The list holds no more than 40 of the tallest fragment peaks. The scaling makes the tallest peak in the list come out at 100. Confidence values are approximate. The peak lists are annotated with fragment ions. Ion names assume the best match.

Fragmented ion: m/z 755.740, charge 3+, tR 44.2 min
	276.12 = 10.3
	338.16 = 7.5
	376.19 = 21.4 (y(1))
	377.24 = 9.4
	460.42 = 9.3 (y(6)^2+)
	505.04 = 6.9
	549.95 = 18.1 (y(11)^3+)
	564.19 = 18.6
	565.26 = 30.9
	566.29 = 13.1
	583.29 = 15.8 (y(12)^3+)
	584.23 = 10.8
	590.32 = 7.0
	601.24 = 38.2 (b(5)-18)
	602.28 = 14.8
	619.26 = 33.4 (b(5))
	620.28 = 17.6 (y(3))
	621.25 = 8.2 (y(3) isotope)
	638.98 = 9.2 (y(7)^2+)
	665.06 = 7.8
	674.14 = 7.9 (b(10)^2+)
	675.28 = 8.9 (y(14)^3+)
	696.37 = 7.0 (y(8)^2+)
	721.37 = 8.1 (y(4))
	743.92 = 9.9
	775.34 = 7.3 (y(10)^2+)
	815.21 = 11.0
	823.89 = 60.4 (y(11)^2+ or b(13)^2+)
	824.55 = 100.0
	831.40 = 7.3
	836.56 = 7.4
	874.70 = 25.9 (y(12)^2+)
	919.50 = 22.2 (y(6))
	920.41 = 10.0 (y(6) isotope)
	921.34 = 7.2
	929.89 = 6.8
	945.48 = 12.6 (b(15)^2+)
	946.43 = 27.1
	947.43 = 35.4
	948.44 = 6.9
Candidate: ELFQTPGTDK[TMT6plex]PTTDEK[TMT6plex]
Confidence: 99%
Modifications: a TMT 6/10/11-plex tag on K10 and a TMT 6/10/11-plex tag on K16; Calculated mass: 2264.1942 Da; Matched intensity: 49%; Bond coverage: 10 of 15; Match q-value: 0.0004; Taxon: Homo sapiens; Measured neutral mass: 2264.198 Da; Stretches of unproven order: E1-L2, F3-Q4, G7-T8, P11-T12, D14-E15

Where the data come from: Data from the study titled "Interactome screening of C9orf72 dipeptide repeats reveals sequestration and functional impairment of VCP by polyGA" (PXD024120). The sample was obtained from Homo sapiens. Recorded for this sample: strain: HEK293T; material: cells; extract: streptavidin pull-down of biotinylated proteins; mixed conditions: BioID2 alone, BioID2-polyGP, -polyGA, -polyPA, -polyGR, -polyPR, pools. enzyme=trypsin. Instrument: Orbitrap Fusion Lumos; fragmentation: CID. Expect fragment mass errors of up to 0.5 m/z.